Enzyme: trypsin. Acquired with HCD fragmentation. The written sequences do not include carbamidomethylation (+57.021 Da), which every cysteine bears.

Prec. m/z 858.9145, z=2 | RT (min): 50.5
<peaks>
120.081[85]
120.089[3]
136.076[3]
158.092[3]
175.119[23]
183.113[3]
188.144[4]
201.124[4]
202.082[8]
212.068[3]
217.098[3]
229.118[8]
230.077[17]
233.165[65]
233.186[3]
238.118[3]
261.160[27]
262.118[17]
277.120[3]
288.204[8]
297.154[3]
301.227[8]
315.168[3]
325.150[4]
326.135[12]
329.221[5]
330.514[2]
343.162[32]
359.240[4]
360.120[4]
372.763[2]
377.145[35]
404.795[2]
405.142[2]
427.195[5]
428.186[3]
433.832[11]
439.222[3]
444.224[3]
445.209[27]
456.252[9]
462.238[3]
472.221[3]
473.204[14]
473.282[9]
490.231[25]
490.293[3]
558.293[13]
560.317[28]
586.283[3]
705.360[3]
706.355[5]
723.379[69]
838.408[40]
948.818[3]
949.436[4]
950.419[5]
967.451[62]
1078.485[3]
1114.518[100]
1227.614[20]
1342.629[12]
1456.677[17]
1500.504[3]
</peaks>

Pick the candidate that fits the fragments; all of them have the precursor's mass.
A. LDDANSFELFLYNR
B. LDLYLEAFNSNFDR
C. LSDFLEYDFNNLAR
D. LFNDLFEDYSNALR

The answer is D. Compare the matched b and y ions: 2 for A, 2 for B, 4 for C and 14 for D.

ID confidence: firm
Peaks accounted for: 120.081 (Imm-F); 136.076 (Imm-Y); 158.092 (y(1)-NH3+); 175.119 (y(1)+); 201.124 (DL-CO internal); 202.082 (SN internal); 229.118 (DL internal); 230.077 (ND internal); 233.165 (a(2)+); 261.160 (b(2)+); 262.118 (FN internal); 277.120 (FE internal); 288.204 (y(2)+); 343.162 (NDL internal); 359.240 (y(3)+); 377.145 (FND internal); 462.238 (a(4)+); 472.221 (b(4)-H2O+); 473.204 (b(4)-NH3+); 473.282 (y(4)+); 490.231 (b(4)+); 560.317 (y(5)+); 586.283 (b(5)-NH3+); 706.355 (y(6)-NH3+); 723.379 (y(6)+); 838.408 (y(7)+); 949.436 (y(8)-H2O+); 950.419 (y(8)-NH3+); 967.451 (y(8)+); 1114.518 (y(9)+); 1227.614 (y(10)+); 1342.629 (y(11)+); 1456.677 (y(12)+)